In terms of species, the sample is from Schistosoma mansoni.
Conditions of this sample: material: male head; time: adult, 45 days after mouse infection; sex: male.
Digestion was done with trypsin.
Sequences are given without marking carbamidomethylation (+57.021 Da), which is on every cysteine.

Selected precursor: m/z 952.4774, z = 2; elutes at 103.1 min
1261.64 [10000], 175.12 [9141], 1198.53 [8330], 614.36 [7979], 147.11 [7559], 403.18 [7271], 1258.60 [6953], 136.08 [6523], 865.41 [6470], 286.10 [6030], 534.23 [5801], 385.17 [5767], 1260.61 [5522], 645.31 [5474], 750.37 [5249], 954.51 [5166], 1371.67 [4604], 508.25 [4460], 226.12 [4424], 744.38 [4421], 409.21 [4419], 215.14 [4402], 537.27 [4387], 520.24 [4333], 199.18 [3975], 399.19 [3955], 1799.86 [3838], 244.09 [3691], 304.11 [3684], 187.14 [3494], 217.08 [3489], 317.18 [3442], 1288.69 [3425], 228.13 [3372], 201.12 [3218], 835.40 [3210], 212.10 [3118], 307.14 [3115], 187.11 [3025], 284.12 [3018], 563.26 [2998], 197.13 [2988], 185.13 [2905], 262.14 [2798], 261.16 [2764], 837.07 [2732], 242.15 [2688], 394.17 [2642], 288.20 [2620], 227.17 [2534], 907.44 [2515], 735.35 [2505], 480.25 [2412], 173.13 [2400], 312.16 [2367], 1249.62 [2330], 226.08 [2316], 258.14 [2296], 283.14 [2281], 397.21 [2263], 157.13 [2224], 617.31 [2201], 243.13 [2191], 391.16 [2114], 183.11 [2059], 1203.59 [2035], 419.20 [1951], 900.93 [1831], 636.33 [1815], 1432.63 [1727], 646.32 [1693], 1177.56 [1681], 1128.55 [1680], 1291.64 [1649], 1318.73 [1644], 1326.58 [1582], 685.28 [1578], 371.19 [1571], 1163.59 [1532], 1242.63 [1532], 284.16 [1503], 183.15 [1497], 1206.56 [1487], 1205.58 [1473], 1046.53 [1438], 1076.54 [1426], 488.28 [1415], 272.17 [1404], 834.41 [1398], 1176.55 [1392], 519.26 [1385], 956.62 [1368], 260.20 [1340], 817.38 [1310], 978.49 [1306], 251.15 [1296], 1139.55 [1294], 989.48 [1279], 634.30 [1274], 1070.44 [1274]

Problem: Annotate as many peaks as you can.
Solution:
147.11	y1 +K
262.14	y2 +D
409.21	y3 +F
537.27	y4 +Q
636.33	y5 +V
750.37	y6 +N
865.41	y7 +D
978.49	y8 +I
1203.59	y10 +PQ
1260.61	y11 +G
187.11	b2 +VS
403.18	b4 +DT
519.26	y4-H2O
520.24	y4-NH3
1371.67	y12-NH3
284.12	b3-H2O
385.17	b4-H2O
283.14	internal-QGP
286.10	internal-SDT-H2O
304.11	internal-SDT
391.16	internal-QFD

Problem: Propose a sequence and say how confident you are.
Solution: VSDTIQGPQIDNVQFDK - 99%

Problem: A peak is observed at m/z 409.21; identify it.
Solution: That peak, m/z 409.21, is y3: the last 3 residues (FDK), charge 1+.

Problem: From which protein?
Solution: Aldehyde dehydrogenase,putative (G4LWI3), residues 327 to 343; the same sequence is also encoded elsewhere (other genes: 2).

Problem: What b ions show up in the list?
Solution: b2 and b4.

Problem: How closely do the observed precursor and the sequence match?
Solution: Using the theoretical m/z of 952.4734, one obtains an error of +4.2 ppm.